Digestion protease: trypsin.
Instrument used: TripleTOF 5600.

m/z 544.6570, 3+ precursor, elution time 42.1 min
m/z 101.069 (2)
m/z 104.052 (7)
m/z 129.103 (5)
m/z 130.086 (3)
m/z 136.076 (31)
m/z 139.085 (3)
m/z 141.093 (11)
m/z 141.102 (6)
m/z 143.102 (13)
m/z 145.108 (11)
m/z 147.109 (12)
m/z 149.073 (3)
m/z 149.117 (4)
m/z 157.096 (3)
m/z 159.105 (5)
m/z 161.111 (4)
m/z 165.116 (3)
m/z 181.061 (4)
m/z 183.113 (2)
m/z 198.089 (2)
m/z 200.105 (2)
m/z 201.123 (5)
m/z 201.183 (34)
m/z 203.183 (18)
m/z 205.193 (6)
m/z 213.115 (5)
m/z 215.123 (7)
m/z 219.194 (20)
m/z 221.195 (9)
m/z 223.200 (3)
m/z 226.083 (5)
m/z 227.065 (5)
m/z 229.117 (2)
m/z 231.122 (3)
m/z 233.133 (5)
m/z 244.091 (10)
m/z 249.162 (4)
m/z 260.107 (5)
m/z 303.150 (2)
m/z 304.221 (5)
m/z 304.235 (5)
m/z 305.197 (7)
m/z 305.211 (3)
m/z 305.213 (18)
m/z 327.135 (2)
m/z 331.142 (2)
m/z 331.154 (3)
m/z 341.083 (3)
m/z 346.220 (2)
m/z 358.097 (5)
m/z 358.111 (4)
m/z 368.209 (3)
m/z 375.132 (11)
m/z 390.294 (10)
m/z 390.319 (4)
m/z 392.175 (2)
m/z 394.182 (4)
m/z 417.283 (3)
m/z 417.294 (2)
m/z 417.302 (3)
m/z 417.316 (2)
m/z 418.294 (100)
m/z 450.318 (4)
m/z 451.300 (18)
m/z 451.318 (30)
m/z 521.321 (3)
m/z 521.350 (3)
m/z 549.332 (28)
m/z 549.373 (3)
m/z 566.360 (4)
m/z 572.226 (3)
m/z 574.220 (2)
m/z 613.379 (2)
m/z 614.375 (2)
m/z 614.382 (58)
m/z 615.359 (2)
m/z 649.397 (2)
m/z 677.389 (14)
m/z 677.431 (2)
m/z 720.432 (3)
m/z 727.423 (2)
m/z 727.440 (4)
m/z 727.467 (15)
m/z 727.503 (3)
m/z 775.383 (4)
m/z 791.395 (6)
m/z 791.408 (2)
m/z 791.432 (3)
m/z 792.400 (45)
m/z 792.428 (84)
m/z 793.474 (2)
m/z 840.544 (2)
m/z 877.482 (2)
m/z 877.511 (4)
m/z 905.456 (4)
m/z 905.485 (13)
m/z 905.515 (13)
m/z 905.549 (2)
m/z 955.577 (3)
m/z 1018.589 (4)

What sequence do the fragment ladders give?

Neutral precursor mass: 1630.949 Da, from m/z 544.6570 at charge 3+.

Reading from the C-terminal end, the y series starts at water plus a proton (19.018):
y1 451.318: +432.300 = K(+304.21)
y2 614.382: +163.064 = Y
y3 727.467: +113.085 = L/I
y4 840.544: +113.077 = L/I
y5 955.577: +115.033 = D
How far from the last y ion to MH+? 676.38 = maybe W + W, after taking off the terminal +304.21

The b ions, taken from the N-terminus, build up from a proton (1.007):
b1 418.294: +417.287 = L/I with the terminal +304.21
b2 549.332: +131.038 = M
b3 677.389: +128.057 = Q
b4 792.428: +115.039 = D
b5 905.515: +113.087 = L/I
b6 1018.589: +113.074 = L/I
From the final b ion to the full peptide (MH+, water subtracted): 595.36 = possibly K(+304.21) + Y (order not shown)

Calculated mass 1630.958 Da; matched peptide [+304.2054]-IMQDIIYK[+304.2054]. Telling L from I takes more than these masses.

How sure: 0.99
Assignments:
imm Q: 101.069
imm M: 104.052
imm Y: 136.076
internal-DI-CO: 201.123
internal-DI: 229.117
internal-QD: 244.091
internal-MQ: 260.107
whole tag: 305.213
internal-MQD: 375.132
a1: 390.294
b1: 418.294
y1: 451.318
a2: 521.350
b2: 549.332
y2: 614.382
a3: 649.397
b3: 677.389
y3: 727.467
b4-NH3: 775.383
b4: 792.428
y4: 840.544
a5: 877.511
b5: 905.515
y5: 955.577
b6: 1018.589